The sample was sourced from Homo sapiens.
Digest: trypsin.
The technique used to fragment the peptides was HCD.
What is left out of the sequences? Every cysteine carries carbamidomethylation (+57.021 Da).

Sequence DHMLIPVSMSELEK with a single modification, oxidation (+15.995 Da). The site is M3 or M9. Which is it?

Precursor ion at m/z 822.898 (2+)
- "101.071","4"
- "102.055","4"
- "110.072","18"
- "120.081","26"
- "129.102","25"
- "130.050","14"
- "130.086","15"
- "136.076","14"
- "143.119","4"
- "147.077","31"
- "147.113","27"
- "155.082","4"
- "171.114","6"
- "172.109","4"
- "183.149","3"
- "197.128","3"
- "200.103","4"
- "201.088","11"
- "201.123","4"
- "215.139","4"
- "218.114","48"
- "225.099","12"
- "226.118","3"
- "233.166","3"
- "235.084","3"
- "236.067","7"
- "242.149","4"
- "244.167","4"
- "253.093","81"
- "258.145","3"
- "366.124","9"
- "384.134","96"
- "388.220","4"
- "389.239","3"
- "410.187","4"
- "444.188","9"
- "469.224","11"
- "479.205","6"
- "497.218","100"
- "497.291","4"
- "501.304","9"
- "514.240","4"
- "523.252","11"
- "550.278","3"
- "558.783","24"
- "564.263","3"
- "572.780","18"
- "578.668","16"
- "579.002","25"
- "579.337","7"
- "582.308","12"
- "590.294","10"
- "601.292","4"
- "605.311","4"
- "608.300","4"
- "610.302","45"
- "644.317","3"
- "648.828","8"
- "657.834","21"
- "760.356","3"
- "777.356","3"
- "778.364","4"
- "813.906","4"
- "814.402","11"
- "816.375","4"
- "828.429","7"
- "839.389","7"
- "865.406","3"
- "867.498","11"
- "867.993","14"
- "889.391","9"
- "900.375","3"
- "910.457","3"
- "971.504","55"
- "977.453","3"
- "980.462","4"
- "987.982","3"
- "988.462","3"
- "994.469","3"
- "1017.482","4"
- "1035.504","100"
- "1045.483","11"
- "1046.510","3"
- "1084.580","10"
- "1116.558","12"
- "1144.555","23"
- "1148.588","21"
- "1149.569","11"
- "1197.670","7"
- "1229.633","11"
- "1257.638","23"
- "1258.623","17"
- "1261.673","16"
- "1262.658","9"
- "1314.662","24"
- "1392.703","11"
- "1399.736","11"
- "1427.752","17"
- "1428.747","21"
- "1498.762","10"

The peptide is DHMLIPVSM[Oxidation]SELEK, with the modification on M9. Agreement with b3 at 384.134, b4 at 497.218 and y9 at 1035.504 is found for M9 but not for M3.

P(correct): 90%
Fragment assignments:
| m/z | ion |
|---|---|
| 147.113 | y1 |
| 389.239 | y3 |
| 605.311 | y5 |
| 839.389 | y7 |
| 1035.504 | y9 |
| 1148.588 | y10 |
| 1261.673 | y11 |
| 1392.703 | y12 |
| 253.093 | b2 |
| 384.134 | b3 |
| 497.218 | b4 |
| 610.302 | b5 |
| 564.263 | b10(2+) |
| 129.102 | y1-H2O |
| 130.086 | y1-NH3 |
| 258.145 | y2-H2O |
| 971.504 | y9-CH4SO |
| 1197.670 | y11-CH4SO |
| 235.084 | b2-H2O |
| 366.124 | b3-H2O |
| 479.205 | b4-H2O |
| 225.099 | a2 |
| 469.224 | a4 |
| 582.308 | a5 |
| 197.128 | internal PV |
| 102.055 | Imm-E |
| 110.072 | Imm-H |